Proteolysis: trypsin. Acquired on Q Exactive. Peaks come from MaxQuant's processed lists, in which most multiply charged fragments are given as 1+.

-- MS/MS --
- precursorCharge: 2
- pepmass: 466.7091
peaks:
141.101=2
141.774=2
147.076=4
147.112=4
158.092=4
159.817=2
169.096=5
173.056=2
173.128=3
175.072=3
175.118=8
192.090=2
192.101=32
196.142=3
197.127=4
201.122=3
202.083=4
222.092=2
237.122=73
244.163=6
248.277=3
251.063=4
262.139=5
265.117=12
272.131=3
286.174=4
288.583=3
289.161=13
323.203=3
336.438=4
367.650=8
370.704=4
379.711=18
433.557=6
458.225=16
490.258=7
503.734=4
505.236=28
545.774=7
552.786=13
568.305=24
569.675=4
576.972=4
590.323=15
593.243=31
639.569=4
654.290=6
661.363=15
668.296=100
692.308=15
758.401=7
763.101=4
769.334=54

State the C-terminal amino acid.
Arginine, symbol R.

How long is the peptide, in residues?
It contains 7 residues.

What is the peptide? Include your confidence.
YTYSENR
Posterior probability: 0.95

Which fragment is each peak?
668.296: y5, 237.122: a2, 769.334: y6, 505.236: y4, 289.161: y2, 265.117: b2, 175.118: y1, 158.092: y1-NH3, 272.131: y2-NH3

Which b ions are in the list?
b2.